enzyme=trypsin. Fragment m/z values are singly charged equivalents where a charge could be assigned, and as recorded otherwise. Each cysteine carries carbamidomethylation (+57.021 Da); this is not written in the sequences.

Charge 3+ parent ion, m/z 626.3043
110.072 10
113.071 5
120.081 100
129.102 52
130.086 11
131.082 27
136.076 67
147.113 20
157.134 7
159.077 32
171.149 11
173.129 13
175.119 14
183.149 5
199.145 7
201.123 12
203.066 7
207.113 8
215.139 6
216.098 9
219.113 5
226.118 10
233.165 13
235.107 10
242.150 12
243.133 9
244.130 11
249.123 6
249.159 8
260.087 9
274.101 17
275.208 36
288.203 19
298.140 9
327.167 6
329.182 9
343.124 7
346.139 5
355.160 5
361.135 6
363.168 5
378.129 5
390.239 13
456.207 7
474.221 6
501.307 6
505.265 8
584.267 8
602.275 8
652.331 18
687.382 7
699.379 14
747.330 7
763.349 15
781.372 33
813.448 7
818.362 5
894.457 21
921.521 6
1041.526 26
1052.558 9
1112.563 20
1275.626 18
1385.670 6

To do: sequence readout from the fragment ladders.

Since the precursor at m/z 626.3043 has charge 3+, its neutral mass is 1875.891 Da.

y ions in order from the C-terminus, measured from water plus a proton (19.018):
y1 147.113: +128.095 = K
y2 275.208: +128.095 = K
y3 390.239: +115.031 = D
y4 505.265: +115.026 = D
y5 652.331: +147.066 = F
y6 781.372: +129.041 = E
y7 894.457: +113.085 = L/I
y8 1041.526: +147.069 = F
y9 1112.563: +71.037 = A
y10 1275.626: +163.063 = Y
The whole peptide (MH+) lies 601.27 above the last y ion, matching an unassigned stretch

The b ladder begins at 1.007 (a proton) and is read from the N-terminus:
b2 159.077: +158.070 = a mass that would fit A + S, or G + T
b3 274.101: +115.024 = D
b4 361.135: +87.034 = S
b5 474.221: +113.086 = L/I
b6 602.275: +128.054 = Q

What the steps support is [gap 158.070]DSLQYAFLEFDDKK; they leave the rest open. Any L could be I.

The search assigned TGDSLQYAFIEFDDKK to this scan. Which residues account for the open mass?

158.070 = TG (calculated 158.069)
Peptide mass: 1875.889 Da (calculated).

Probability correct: 0.99
Ion assignments:
| m/z | ion |
|---|---|
| 120.081 | immonium F |
| 129.102 | y1-H2O |
| 130.086 | y1-NH3 |
| 131.082 | a2 |
| 136.076 | immonium Y |
| 147.113 | y1 |
| 159.077 | b2 |
| 173.129 | internal SL-CO |
| 201.123 | internal SL |
| 203.066 | internal DS |
| 207.113 | internal YA-CO |
| 215.139 | internal IE-CO |
| 219.113 | internal AF |
| 235.107 | internal YA |
| 242.150 | internal LQ |
| 243.133 | internal IE |
| 244.130 | y4-H2O++ |
| 260.087 | internal GDS |
| 274.101 | b3 |
| 275.208 | y2 |
| 329.182 | internal SLQ |
| 343.124 | b4-H2O |
| 361.135 | b4 |
| 363.168 | internal QYA |
| 378.129 | internal FDD |
| 390.239 | y3 |
| 456.207 | b5-H2O |
| 474.221 | b5 |
| 505.265 | y4 |
| 584.267 | b6-H2O |
| 602.275 | b6 |
| 652.331 | y5 |
| 747.330 | b7-H2O |
| 781.372 | y6 |
| 818.362 | b8-H2O |
| 894.457 | y7 |
| 1041.526 | y8 |
| 1112.563 | y9 |
| 1275.626 | y10 |
| 1385.670 | y11-H2O |